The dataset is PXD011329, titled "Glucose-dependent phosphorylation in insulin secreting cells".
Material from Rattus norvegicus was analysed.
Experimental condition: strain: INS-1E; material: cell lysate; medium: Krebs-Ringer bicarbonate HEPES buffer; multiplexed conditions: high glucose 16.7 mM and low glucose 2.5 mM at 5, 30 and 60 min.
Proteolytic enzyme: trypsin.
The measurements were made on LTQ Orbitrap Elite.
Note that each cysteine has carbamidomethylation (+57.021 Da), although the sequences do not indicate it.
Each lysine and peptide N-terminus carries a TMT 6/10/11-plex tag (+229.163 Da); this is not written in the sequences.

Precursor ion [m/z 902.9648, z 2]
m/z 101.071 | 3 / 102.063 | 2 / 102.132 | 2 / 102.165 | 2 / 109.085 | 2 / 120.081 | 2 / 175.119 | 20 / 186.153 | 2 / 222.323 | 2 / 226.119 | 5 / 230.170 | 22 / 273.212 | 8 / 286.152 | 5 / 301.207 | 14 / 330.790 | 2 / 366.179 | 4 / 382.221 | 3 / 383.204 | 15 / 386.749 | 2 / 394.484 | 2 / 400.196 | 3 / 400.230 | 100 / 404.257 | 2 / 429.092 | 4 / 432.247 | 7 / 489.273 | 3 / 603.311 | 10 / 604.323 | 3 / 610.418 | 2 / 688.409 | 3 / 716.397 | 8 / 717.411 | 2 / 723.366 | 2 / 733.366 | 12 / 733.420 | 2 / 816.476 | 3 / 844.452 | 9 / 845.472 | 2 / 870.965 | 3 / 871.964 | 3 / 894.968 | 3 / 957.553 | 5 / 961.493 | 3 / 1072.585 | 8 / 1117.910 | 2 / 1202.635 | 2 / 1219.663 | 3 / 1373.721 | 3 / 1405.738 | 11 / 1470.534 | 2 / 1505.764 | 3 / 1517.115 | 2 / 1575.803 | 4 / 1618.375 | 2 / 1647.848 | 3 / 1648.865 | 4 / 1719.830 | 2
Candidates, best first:
* AMGNLQIDFADPQR - almost certain
PTMs: only the fixed ones
Calculated monoisotopic mass: 1803.9141 Da
Mass error: +0.5 ppm
Share of listed intensity explained: 72%
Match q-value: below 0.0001
Residues whose order the peaks leave open: F9-D11, P12-Q13
What each peak is:
175.119	y1
400.230	y3
733.366	y6
1202.635	y10
301.207	b1
432.247	b2
489.273	b3
603.311	b4
716.397	b5
844.452	b6
957.553	b7
1072.585	b8
286.152	y2-NH3
382.221	y3-H2O
383.204	y3-NH3
273.212	a1
404.257	a2
226.119	int PQ
101.071	imm Q
120.081	imm F
230.170	cleaved tag